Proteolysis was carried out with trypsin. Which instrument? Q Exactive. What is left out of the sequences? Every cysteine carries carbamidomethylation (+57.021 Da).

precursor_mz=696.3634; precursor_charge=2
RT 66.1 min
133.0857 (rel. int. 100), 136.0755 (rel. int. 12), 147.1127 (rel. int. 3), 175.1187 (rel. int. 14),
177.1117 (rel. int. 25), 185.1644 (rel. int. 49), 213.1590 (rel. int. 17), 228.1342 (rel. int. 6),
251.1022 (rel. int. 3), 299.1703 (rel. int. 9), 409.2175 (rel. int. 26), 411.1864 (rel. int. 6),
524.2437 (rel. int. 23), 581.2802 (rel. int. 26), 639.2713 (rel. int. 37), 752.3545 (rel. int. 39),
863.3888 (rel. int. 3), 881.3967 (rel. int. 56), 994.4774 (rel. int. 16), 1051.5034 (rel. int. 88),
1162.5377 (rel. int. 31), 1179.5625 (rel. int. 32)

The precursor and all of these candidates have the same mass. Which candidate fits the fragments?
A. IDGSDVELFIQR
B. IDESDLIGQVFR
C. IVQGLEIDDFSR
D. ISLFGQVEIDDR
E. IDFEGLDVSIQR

Answer: C
Matched b and y ions by option: 1 for A, 1 for B, 10 for C, 1 for D and 1 for E.

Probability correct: 0.99
Peak labels: 175.1187: y1; 185.1644: a2; 213.1590: b2; 228.1342: VQ internal; 299.1703: QGL internal; 409.2175: y3; 524.2437: y4; 581.2802: y10-H2O 2+; 639.2713: y5; 752.3545: y6; 863.3888: y7-H2O; 881.3967: y7; 994.4774: y8; 1051.5034: y9; 1162.5377: y10-NH3; 1179.5625: y10